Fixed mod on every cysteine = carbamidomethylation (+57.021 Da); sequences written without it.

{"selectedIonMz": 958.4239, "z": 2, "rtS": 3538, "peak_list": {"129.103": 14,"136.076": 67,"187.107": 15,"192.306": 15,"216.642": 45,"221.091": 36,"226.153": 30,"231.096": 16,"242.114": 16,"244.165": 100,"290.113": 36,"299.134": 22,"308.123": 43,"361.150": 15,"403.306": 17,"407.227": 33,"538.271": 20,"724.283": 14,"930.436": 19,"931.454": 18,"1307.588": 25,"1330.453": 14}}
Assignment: YGSATEYDVASYAMYPK (90%)
PTMs: none | Error: -0.7 ppm | Explained intensity: 72% | Bond coverage: 7 of 16 | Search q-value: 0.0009 | Residues whose order the peaks leave open: Y1-G2, A4-E6, Y7-V9, A10-A13, P16-K17
Matched peaks: 129.103 = y1-H2O, 136.076 = imm(Y), 221.091 = b2, 226.153 = y2-H2O, 231.096 = internal TE, 244.165 = y2, 290.113 = b3-H2O, 308.123 = b3, 361.150 = b4-H2O, 407.227 = y3, 538.271 = y4, 930.436 = y8, 1307.588 = y11

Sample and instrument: Sample source (organism): Aspergillus fumigatus CEA10. Sample conditions: strain: CEA10; extract: SDS buffer extract. The digesting enzyme was trypsin. Mass spectrometer used: Q Exactive HF.